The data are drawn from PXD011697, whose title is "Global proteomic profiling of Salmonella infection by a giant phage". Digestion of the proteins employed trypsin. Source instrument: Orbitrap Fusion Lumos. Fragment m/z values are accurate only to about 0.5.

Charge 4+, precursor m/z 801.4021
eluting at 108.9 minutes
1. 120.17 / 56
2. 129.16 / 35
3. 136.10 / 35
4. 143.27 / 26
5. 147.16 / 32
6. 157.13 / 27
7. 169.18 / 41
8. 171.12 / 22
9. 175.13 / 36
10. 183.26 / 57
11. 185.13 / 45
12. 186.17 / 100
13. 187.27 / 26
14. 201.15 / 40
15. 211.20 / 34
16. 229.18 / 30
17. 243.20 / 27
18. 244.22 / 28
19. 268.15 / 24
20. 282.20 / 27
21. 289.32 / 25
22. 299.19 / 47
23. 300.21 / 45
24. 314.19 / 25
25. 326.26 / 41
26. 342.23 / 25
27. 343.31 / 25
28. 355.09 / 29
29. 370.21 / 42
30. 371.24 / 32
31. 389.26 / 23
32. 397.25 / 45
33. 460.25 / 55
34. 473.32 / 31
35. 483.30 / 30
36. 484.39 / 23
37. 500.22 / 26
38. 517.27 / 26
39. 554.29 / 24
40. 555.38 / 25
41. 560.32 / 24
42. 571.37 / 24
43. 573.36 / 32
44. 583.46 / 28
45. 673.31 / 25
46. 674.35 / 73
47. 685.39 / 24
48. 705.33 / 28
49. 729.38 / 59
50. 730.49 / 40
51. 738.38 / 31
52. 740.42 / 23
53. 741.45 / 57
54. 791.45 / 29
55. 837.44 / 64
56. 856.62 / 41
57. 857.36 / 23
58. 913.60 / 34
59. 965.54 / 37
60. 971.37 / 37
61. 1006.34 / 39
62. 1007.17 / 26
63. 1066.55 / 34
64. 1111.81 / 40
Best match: GQIAIEAGLEPLADLLW[+3.9949]NEPSHDPDVEAAK (0.35)
Identified fragments: 129.16 y1-18, 147.16 y1, 186.17 b2, 282.20 b3-17, 289.32 y3, 299.19 b3, 342.23 a4 or b7(2+), 370.21 b4, 483.30 b5, 500.22 y5-17, 517.27 y5, 571.37 y15(3+), 583.46 y11(2+), 729.38 y7, 740.42 b8, 856.62 y15(2+), 1006.34 y18(2+), 1111.81 b21(2+)